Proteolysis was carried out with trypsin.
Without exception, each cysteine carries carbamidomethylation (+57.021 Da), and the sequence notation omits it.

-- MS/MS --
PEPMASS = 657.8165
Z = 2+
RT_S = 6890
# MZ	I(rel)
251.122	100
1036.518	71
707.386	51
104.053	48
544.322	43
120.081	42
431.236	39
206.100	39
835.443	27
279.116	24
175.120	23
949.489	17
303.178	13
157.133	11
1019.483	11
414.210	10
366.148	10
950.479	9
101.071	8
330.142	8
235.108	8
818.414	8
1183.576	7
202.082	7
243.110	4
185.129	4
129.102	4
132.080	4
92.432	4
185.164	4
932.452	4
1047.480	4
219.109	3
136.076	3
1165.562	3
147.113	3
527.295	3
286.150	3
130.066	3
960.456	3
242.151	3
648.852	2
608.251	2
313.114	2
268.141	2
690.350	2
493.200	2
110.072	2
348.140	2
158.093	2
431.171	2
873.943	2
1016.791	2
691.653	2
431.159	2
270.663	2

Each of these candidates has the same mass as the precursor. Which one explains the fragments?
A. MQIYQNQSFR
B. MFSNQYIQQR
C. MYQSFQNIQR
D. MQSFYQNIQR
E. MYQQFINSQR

(B)

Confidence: 99%
Explained peaks: 175.120 -> y1 | 303.178 -> y2 | 431.236 -> y3 | 544.322 -> y4 | 707.386 -> y5 | 835.443 -> y6 | 949.489 -> y7 | 1036.518 -> y8 | 1183.576 -> y9 | 279.116 -> b2 | 366.148 -> b3 | 608.251 -> b5 | 158.093 -> y1-NH3 | 286.150 -> y2-NH3 | 414.210 -> y3-NH3 | 527.295 -> y4-NH3 | 818.414 -> y6-NH3 | 932.452 -> y7-NH3 | 1019.483 -> y8-NH3 | 348.140 -> b3-H2O | 251.122 -> a2 | 202.082 -> internal-SN | 235.108 -> internal-FS | 242.151 -> internal-IQ | 243.110 -> internal-NQ | 330.142 -> internal-SNQ | 101.071 -> imm(Q) | 104.053 -> imm(M) | 120.081 -> imm(F) | 136.076 -> imm(Y)